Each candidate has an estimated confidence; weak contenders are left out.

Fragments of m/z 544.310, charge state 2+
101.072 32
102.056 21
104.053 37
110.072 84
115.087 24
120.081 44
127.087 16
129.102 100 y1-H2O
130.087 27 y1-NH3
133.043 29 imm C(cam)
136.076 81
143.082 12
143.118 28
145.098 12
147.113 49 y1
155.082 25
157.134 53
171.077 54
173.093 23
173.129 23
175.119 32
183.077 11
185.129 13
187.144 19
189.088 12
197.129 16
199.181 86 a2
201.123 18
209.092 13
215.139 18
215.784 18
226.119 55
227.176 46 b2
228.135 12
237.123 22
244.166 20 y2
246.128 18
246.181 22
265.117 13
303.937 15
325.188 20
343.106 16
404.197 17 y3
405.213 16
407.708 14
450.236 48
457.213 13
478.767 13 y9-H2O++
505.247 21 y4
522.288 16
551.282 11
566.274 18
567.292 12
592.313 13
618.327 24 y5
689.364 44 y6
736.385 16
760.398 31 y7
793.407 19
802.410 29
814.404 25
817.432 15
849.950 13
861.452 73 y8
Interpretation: ILTAALTC[+57.0215]PK [90%]
Chemical formula: C48H86N12O14S
Monoisotopic mass: 1086.6107 Da
Share of listed intensity explained: 32%
Source protein: DENN domain-containing protein 4C (Dennd4c, A6H8H2)
Protein positions: 1076-1085
Taxon: Mus musculus
Measured neutral mass: 1086.605 Da
Order not shown by the fragments: none

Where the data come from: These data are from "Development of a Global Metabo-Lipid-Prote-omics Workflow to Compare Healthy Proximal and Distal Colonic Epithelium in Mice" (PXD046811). The biological source of the sample is Mus musculus. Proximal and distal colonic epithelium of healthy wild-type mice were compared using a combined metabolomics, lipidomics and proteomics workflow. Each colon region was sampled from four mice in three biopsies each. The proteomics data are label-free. The sample: genotype: wild type; health: healthy. Digestion was done with trypsin. Tandem mass spectra were obtained on Q Exactive HF-X by means of HCD fragmentation.